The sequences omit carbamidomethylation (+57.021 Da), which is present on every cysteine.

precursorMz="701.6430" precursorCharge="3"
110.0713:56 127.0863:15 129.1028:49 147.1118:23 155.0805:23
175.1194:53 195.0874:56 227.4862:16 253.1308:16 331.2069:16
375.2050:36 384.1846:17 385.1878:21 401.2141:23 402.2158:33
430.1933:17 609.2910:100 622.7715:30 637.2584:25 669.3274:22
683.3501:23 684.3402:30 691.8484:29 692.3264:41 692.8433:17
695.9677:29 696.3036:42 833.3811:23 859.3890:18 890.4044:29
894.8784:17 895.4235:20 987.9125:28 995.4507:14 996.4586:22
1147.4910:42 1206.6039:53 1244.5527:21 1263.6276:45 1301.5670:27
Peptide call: KGEDEDKGPPCGPVSCNEK
Probability: 0.99
PTMs: only the fixed ones
Molecular formula: C84H135N25O34S2
Backbone bonds with an ion: 10 of 18
Organism: Bos taurus
Measured neutral mass: 2101.907 Da
Order taken from the database: G2-E3, E5-K7, P10-C11, P13-V14, S15-E18
Ions assigned:
* 129.1028 = y1-H2O
* 147.1118 = y1
* 430.1933 = b4
* 622.7715 = y11++
* 637.2584 = y5
* 695.9677 = p-NH3+++
* 696.3036 = p-NH3+++ isotope
* 833.3811 = y7
* 859.3890 = b8
* 890.4044 = y8
* 894.8784 = y16++
* 987.9125 = y18++
* 1147.4910 = y10
* 1244.5527 = y11
* 1301.5670 = y12

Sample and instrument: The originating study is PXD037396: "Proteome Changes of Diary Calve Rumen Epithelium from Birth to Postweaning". The sample under study is from Bos taurus. Recorded for this sample: strain: Holstein; material: rumen epithelium. Proteolysis: trypsin. MS2 spectra: HCD, acquired on Q Exactive HF.